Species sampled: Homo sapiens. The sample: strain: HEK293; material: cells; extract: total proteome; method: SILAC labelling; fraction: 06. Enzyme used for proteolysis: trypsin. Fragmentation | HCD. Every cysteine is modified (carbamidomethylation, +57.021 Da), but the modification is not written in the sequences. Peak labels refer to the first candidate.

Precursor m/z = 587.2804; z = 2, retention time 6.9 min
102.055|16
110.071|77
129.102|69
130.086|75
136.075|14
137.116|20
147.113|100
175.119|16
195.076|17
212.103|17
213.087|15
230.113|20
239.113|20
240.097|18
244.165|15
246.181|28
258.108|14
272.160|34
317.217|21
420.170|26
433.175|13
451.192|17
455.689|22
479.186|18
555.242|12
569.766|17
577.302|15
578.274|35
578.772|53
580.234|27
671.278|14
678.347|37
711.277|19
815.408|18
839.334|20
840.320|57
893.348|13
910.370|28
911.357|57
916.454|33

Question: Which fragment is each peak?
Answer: {"102.055": "imm. E", "110.071": "imm. H", "129.102": "y1-H2O", "130.086": "y1-NH3", "147.113": "y1", "230.113": "a2", "239.113": "internal-TH", "240.097": "b2-H2O", "246.181": "y2", "258.108": "b2", "317.217": "y3", "420.170": "b7-H2O^2", "433.175": "internal-TMEA", "455.689": "b8-H2O^2", "479.186": "b4-NH3", "577.302": "y5", "578.274": "parent-H2O^2", "578.772": "parent-NH3^2", "580.234": "b5-NH3", "678.347": "y6", "711.277": "b6-NH3", "815.408": "y7", "839.334": "b7-H2O", "840.320": "b7-NH3", "910.370": "b8-H2O", "911.357": "b8-NH3", "916.454": "y8"}

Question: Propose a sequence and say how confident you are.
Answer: QETHTMEAVK 99%

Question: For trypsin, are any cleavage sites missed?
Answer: The peptide contains none.

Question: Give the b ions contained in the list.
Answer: b2.

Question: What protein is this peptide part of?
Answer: Phenylalanine--tRNA ligase, mitochondrial (FARS2, O95363), residues 228 to 237.